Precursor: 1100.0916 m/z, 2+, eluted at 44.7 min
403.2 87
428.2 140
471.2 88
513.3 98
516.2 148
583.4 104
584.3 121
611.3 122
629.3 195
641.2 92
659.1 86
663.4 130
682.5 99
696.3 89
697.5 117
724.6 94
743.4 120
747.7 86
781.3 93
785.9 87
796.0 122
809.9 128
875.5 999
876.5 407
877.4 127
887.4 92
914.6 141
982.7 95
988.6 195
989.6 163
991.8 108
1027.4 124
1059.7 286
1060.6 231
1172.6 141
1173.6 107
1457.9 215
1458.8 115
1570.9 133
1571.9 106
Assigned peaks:
  663.4 y6
  875.5 y8 +PD
  988.6 y9 +I
  1059.7 y10 +A
  1172.6 y11 +L
  1457.9 y14 +GDL
  1570.9 y15 +L
  403.2 b4
  516.2 b5 +L
  629.3 b6 +L
  914.6 b9 +LGD
  1027.4 b10 +L
  611.3 b6-H2O
  781.3 b8-H2O
  876.5 y8 isotope
  1060.6 y10 isotope
  1173.6 y11 isotope
  1458.8 y14 isotope
  1571.9 y15 isotope
Plausible peptides:
- TGDELLLGDLLAIPDSQISTK	99%
Chemical formula: C96H163N23O35
Monoisotopic mass: 2198.1682 Da
Mass error: +0.2 ppm
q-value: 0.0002
Residues the ladder does not order: T1-E4, G8-D9, P14-D15, S16-K21

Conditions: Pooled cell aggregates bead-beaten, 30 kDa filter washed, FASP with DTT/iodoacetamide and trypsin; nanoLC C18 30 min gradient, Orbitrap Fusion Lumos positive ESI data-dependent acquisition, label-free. Experimental condition: organism: enrichment culture (Acetobacterium wieringae and Comamonas sp.); material: cells; medium: H2/bicarbonate minimal medium; treatment: isoprene; time: 10 days. The digest was prepared with trypsin. Fragmentation by HCD; spectra measured on Orbitrap Fusion Lumos. Fragment tolerance: 0.5 m/z.